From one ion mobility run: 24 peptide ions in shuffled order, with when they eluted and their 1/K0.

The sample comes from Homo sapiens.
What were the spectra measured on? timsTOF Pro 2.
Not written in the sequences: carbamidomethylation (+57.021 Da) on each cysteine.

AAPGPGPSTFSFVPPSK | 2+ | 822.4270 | 68.8 min | 1.082
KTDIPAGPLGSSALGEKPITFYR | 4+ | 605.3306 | 71.8 min | 0.925
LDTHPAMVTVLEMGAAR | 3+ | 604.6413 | 74.2 min | 0.850
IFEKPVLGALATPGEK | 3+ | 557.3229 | 66.0 min | 0.942
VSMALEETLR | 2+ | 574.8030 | 60.5 min | 0.917
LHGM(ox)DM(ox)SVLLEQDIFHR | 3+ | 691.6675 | 66.7 min | 0.992
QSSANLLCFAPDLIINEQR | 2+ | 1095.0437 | 95.3 min | 1.239
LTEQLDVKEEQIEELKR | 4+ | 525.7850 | 57.2 min | 0.835
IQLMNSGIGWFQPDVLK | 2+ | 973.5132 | 96.4 min | 1.179
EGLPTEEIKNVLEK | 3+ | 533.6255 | 70.2 min | 0.877
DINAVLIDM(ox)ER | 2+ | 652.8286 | 65.2 min | 0.982
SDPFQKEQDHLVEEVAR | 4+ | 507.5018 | 59.1 min | 0.851
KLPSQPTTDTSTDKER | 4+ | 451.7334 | 26.4 min | 0.831
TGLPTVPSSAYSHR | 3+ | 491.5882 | 49.1 min | 0.847
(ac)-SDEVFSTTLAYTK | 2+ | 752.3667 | 81.6 min | 1.085
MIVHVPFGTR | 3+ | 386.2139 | 59.5 min | 0.755
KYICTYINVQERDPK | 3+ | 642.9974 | 46.6 min | 0.955
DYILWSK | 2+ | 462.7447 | 65.3 min | 0.837
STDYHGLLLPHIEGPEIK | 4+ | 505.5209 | 72.5 min | 0.904
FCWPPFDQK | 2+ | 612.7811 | 75.0 min | 0.930
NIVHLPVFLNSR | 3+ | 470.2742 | 72.9 min | 0.791
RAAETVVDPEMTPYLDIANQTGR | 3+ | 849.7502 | 76.3 min | 0.978
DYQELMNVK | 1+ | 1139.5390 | 59.0 min | 1.422
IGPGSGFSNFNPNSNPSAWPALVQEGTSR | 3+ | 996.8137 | 87.7 min | 1.063